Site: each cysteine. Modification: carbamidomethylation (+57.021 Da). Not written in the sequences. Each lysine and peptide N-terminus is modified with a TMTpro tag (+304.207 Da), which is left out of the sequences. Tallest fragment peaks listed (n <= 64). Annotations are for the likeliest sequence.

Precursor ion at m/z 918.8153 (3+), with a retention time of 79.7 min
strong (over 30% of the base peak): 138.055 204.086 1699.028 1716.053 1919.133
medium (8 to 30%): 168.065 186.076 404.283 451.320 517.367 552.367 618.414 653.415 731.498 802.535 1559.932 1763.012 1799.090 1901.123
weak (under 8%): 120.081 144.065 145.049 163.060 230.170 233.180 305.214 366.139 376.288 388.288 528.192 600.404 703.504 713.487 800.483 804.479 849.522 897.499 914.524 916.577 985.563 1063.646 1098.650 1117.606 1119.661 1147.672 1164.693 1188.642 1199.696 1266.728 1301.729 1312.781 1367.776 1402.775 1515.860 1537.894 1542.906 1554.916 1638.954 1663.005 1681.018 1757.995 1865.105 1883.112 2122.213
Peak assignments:
451.320: y(1)
552.367: y(2)
653.415: y(3)
800.483: y(4)
914.524: y(5)
985.563: y(6)
1098.650: y(7)
1199.696: y(8)
1312.781: y(9)
404.283: b(1)
517.367: b(2)
618.414: b(3)
731.498: b(4)
802.535: b(5)
916.577: b(6)
1063.646: b(7)
1164.693: b(8)
897.499: y(5)-17
600.404: b(3)-18
713.487: b(4)-18
1147.672: b(8)-17
376.288: a(1)
703.504: a(4)
138.055: HexNAc fragment oxonium
144.065: HexNAc fragment oxonium
168.065: HexNAc-2H2O oxonium
186.076: HexNAc-H2O oxonium
204.086: HexNAc oxonium
366.139: HexHexNAc oxonium
528.192: Hex2HexNAc oxonium
1716.053: Y0
1919.133: Y1
2122.213: Y2
120.081: immonium F
305.214: cleaved tag
First choice: VLTLANFTTK plus an N-glycan near 1038 Da; its composition is open (highly likely, 90%)

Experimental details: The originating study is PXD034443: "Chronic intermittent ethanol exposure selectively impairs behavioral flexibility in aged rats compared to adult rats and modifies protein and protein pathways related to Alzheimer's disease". The biological material was derived from Rattus norvegicus. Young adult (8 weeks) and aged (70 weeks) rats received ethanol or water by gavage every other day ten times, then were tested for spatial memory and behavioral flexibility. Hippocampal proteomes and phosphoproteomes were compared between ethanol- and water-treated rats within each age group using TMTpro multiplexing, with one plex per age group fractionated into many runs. Sample details: material: hippocampus; time: young adult (8 weeks old at start); tmt mix: ethanol gavage and water gavage rats; fraction: 20. The digestion used trypsin. Instrument used: Q Exactive HF.